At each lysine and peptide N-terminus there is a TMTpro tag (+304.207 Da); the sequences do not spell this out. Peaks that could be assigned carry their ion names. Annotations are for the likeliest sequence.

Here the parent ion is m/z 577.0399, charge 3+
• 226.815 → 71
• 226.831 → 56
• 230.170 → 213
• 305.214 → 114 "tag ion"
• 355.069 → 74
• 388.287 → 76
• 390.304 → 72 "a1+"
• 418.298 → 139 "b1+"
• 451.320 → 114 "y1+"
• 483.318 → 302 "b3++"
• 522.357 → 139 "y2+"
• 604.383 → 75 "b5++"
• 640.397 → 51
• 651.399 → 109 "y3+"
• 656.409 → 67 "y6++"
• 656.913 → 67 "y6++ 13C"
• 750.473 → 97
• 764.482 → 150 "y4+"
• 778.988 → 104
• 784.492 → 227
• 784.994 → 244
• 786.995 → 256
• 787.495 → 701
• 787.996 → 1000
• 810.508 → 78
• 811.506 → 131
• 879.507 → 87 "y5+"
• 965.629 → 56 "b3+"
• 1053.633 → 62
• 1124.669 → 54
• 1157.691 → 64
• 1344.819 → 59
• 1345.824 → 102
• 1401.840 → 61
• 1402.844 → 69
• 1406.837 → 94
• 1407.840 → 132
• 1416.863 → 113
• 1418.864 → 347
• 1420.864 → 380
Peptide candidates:
1) IKDIEAK | 0.65
2) LKDLEAK | 0.35
Precursor neutral mass: 1728.098 Da

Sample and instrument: Protease used: trypsin. MS/MS acquired on Orbitrap Fusion Lumos.